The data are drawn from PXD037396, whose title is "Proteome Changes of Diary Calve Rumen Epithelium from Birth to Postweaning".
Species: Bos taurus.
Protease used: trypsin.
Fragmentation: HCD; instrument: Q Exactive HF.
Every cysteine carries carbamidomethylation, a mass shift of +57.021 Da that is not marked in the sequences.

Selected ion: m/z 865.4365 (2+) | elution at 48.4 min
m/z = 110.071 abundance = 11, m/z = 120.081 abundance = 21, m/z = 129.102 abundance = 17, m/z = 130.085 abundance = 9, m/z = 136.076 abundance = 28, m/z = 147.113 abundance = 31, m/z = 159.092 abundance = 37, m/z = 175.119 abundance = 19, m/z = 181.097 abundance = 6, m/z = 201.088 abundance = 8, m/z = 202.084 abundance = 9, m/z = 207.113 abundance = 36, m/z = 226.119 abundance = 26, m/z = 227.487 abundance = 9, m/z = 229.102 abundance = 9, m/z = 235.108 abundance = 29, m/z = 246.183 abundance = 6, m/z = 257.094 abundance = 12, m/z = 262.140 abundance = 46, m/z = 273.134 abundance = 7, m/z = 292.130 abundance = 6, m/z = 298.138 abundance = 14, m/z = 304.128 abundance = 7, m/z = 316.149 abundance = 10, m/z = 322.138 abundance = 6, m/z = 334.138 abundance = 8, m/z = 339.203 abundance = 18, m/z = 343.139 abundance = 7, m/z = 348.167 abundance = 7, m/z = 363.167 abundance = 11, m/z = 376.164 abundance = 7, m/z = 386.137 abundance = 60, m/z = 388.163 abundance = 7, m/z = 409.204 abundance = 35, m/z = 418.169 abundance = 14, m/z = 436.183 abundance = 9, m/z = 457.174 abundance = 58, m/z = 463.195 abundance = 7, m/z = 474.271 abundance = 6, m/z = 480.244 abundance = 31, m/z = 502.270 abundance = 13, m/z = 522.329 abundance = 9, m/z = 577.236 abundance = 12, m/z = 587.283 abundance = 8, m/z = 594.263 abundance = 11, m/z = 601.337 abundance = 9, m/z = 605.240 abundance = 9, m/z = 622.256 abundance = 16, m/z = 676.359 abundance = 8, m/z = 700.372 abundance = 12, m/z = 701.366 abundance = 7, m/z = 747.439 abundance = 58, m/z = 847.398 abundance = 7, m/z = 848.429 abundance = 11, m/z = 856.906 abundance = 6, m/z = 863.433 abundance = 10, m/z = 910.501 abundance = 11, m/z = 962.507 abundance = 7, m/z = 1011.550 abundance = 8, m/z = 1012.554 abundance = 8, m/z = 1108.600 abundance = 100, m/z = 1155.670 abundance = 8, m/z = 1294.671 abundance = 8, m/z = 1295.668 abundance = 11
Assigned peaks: y1 = 147.113; y2 = 246.183; y4 = 522.329; y6 = 747.439; y7 = 910.501; y8 = 1011.550; y9 = 1108.600; y10 = 1294.671; b2 = 235.108; b3 = 322.138; b4 = 436.183; b5 = 622.256; y1-H2O = 129.102; y1-NH3 = 130.085; b3-H2O = 304.128; b4-H2O = 418.169; b5-NH3 = 605.240; a2 = 207.113; a5 = 594.263; p-NH3++ = 856.906; SN internal = 202.084; PQ internal = 226.119; PQL internal = 339.203; SNW internal = 388.163; PTYPQ internal = 587.283; PQLYV internal = 601.337; immonium Y = 136.076; immonium W = 159.092; y8 isotope = 1012.554; y10 isotope = 1295.668
Ranked matches:
#1 AYSNWPTYPQLYVK 99%
PTMs: none | Formula: C84H116N18O22 | Monoisotopic mass: 1728.8512 Da | Precursor mass error: +4.2 ppm | Matched intensity: 52% | Protein: Glutaredoxin-3 (GLRX3, Q58DA7) | Precursor neutral mass: 1728.858 Da